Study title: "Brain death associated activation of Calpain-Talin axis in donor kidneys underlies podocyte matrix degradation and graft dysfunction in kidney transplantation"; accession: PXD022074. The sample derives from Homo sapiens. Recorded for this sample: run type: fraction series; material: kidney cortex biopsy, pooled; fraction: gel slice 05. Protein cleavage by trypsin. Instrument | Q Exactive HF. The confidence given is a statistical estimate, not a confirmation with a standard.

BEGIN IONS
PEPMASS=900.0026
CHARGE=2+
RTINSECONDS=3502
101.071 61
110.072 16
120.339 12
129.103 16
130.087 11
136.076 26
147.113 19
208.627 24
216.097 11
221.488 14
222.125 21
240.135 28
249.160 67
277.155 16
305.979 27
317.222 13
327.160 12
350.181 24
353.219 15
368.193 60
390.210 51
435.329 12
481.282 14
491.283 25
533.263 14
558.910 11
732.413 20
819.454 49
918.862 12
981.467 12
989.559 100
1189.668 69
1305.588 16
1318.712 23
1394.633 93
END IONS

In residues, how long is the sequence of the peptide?
The peptide is 17 residues long.

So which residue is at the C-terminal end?
Lysine (K).

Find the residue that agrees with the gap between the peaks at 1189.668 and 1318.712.
The residue mass of glutamate (E) is 129.043, which matches the gap of 129.044.

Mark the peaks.
y(1) +K 147.113; y(3) +GI 317.222; y(5) +SS 491.283; y(7) +LQ 732.413; y(8) +S 819.454; y(10) +GI 989.559; y(12) +SL 1189.668; y(13) +E 1318.712; b(2) +[Gln->pyro-Glu]-QK 240.135; b(3) +Q 368.193; b(4) +L 481.282; y(1)-H2O 129.103; y(1)-NH3 130.087; b(2)-H2O 222.125; b(3)-H2O 350.181; internal-QS 216.097; imm(Q) 101.071

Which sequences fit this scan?
1. [Gln->pyro-Glu]-QKQLESLGISLQSSGIK: 99%

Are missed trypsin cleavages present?
No cut occurred after K2, so the count is 1.

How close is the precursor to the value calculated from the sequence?
Computed m/z 899.9991, giving +3.9 ppm error.

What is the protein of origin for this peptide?
Kinesin-like protein KIF13B (KIF13B, Q9NQT8), residues 426 to 442.